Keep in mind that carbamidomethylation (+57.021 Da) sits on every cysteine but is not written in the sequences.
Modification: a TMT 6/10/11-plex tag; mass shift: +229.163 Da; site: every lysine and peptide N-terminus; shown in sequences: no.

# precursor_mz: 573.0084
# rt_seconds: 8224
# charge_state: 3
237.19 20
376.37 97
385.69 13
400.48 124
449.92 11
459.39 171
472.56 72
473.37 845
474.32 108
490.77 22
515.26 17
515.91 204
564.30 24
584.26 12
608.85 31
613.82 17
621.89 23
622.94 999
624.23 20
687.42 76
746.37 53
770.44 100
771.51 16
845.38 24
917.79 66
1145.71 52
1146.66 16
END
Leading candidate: AVPSWFIDVPK
Probability: 0.99
Modified residues: only the fixed ones
Molecular formula: C78[13C]8H131N15[15N]2O19
Calculated monoisotopic mass: 1716.0016 Da
Precursor mass error: +1.0 ppm
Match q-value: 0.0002
Taxon: Paratrimastix pyriformis
Ion assignments: y2^2 at 237.19 | y1 at 376.37 | b2 at 400.48 | b6^2 at 459.39 | y2 at 473.37 | b7^2 at 515.91 | b8-H2O^2 at 564.30 | b9^2 at 622.94 | y4 at 687.42 | b5 at 770.44 | b5+i at 771.51 | b6 at 917.79 | b8 at 1145.71 | b8+i at 1146.66

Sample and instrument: The sample originates from Paratrimastix pyriformis. Conditions of this sample: material: cells; tmt channels: differential centrifugation subcellular fractions (LOPIT). The digest was prepared with trypsin. Instrument = Orbitrap Fusion; fragmentation = CID. Low-resolution MS/MS; allow 0.5 m/z on fragment masses.